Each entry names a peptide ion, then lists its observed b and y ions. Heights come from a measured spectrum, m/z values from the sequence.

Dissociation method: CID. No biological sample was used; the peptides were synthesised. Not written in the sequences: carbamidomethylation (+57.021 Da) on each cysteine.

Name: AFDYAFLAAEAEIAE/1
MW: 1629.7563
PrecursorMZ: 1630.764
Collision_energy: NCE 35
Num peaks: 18
497.20 3 b4
568.24 2 b5
715.31 7 b6
732.34 14 y7
803.38 16 y8
828.39 48 b7
899.43 106 b8
916.46 30 y9
970.47 132 b9
1063.53 26 y10
1099.51 230 b10
1134.57 23 y11
1170.55 235 b11
1297.63 14 y12
1299.59 643 b12
1412.66 999 y13
1412.67 999 b13
1483.71 640 b14

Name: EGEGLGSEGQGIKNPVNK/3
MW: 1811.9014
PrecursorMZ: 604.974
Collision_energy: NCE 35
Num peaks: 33
187.07 21 b2
229.14 1 y4^2
261.16 5 y2
286.16 1 y5^2
316.11 9 b3
350.21 21 y6^2
360.22 1 y3
373.14 3 b4
406.75 2 y7^2
435.26 22 y8^2
457.28 7 y4
486.22 29 b5
499.29 5 y9^2
527.80 72 y10^2
543.24 27 b6
571.32 8 y5
621.80 1 b13^2
630.27 5 b7
635.84 193 y12^2
664.35 999 y13^2
699.41 2 y6
720.89 92 y14^2
727.35 3 b15^2
749.40 168 y15^2
759.32 3 b8
776.88 4 b16^2
813.93 22 y16^2
816.34 1 b9
842.44 8 y17^2
869.52 1 y8
944.40 2 b10
1114.50 1 b12
1440.78 1 y14

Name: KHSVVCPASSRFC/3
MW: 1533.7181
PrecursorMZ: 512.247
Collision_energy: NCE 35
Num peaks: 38
177.10 1 b3^2
179.05 146 y1
266.16 36 b2
276.17 43 b5^2
285.13 13 y4^2
326.12 90 y2
328.64 47 y5^2
353.19 26 b3
356.18 706 b6^2
364.16 9 y6^2
404.71 234 b7^2
412.69 914 y7^2
440.23 799 b8^2
452.26 74 b4
482.22 77 y3
483.74 256 b9^2
492.70 489 y8^2
527.26 28 b10^2
542.24 45 y9^2
551.33 181 b5
569.25 252 y4
591.77 21 y10^2
605.31 162 b11^2
635.29 133 y11^2
656.28 999 y5
678.85 330 b12^2
703.82 146 y12^2
711.36 490 b6
727.32 134 y6
808.41 31 b7
824.37 658 y7
879.45 25 b8
966.48 4 b9
984.40 10 y8
1053.51 1 b10
1083.47 1 y9
1182.54 1 y10
1209.62 1 b11

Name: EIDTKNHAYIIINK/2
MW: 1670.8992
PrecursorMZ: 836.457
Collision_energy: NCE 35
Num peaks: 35
243.13 21 b2
261.16 167 y2
358.16 21 b3
374.24 309 y3
419.71 7 b7^2
455.22 10 b8^2
459.21 55 b4
486.29 16 y8^2
487.32 329 y4
536.76 15 b9^2
543.31 44 y9^2
587.30 35 b5
593.30 75 b10^2
600.41 205 y5
607.36 67 y10^2
649.84 273 b11^2
657.88 999 y11^2
701.35 78 b6
715.39 414 y12^2
763.40 599 b13^2
763.47 599 y6
771.94 393 y13^2
838.41 5 b7
909.44 124 b8
971.57 345 y8
1072.51 160 b9
1085.61 575 y9
1185.59 424 b10
1213.71 107 y10
1298.67 456 b11
1314.75 35 y11
1411.76 417 b12
1429.78 43 y12
1525.80 38 b13
1542.86 2 y13

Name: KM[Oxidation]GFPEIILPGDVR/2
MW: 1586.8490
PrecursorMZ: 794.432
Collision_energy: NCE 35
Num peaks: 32
274.19 484 y2
276.14 42 b2
385.23 3 y7^2
389.21 14 y3
410.21 3 b7^2
441.77 44 y8^2
446.24 49 y4
480.23 152 b4
506.30 23 y9^2
543.29 543 y5
554.82 75 y10^2
577.28 12 b5
600.33 35 b11^2
628.36 37 y11^2
656.37 254 y6
706.32 81 b6
707.38 45 b13^2
730.38 313 y13^2
769.46 241 y7
819.41 121 b7
882.54 161 y8
932.49 149 b8
1011.58 86 y9
1045.58 347 b9
1108.64 999 y10
1142.63 6 b10
1199.65 53 b11
1255.70 24 y11
1312.73 112 y12
1314.68 565 b12
1413.74 64 b13
1459.76 41 y13

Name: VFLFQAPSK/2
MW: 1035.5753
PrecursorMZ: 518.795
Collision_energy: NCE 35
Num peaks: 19
147.11 1 y1
234.14 7 y2
247.14 359 b2
265.65 1 y5^2
331.20 105 y3
339.18 1 y6^2
360.23 149 b3
395.73 73 y7^2
402.23 125 y4
469.26 44 y8^2
507.30 60 b4
530.29 114 y5
635.36 73 b5
677.36 432 y6
706.39 71 b6
790.45 999 y7
803.45 6 b7
890.48 9 b8
937.51 41 y8

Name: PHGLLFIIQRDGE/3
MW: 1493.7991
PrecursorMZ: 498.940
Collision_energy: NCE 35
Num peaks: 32
148.06 11 y1
203.12 2 b4^2
205.08 23 y2
235.12 4 b2
259.66 2 b5^2
292.14 2 b3
302.64 109 y5^2
320.11 80 y3
333.19 98 b6^2
359.18 488 y6^2
389.73 463 b7^2
405.22 3 b4
415.72 225 y7^2
446.28 999 b8^2
476.21 289 y4
489.26 80 y8^2
510.31 130 b9^2
518.31 49 b5
545.80 3 y9^2
588.36 430 b10^2
602.34 2 y10^2
604.27 768 y5
630.85 4 y11^2
645.87 174 b11^2
665.38 393 b6
674.38 144 b12^2
699.38 78 y12^2
717.35 413 y6
778.46 526 b7
830.44 32 y7
891.55 47 b8
977.51 2 y8

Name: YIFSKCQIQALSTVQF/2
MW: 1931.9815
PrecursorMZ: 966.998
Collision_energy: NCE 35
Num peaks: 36
277.15 42 b2
294.14 101 y2
393.21 109 y3
424.22 27 b3
494.26 60 y4
511.26 35 b4
581.29 345 y5
620.31 82 b10^2
639.35 81 b5
676.86 117 b11^2
694.38 167 y6
720.37 52 b12^2
755.39 180 y13^2
765.41 248 y7
770.90 47 b13^2
799.38 65 b6
820.43 294 b14^2
828.92 220 y14^2
884.46 405 b15^2
885.47 185 y15^2
893.47 521 y8
927.44 209 b7
1006.56 96 y9
1040.52 656 b8
1134.62 35 y10
1168.58 400 b9
1239.62 331 b10
1294.65 62 y11
1352.70 999 b11
1422.74 47 y12
1439.74 203 b12
1509.77 59 y13
1540.78 138 b13
1639.85 405 b14
1656.84 7 y14
1769.93 2 y15

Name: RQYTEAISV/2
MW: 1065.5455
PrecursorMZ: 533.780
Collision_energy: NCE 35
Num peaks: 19
205.12 399 y2
275.14 1 b4^2
285.17 5 b2
318.20 37 y3
339.66 3 b5^2
375.18 36 b6^2
389.24 24 y4
431.72 329 b7^2
448.23 12 b3
475.24 999 b8^2
518.28 11 y5
549.28 11 b4
619.33 5 y6
678.32 30 b5
749.36 134 b6
782.39 2 y7
862.44 898 b7
910.45 1 y8
949.47 55 b8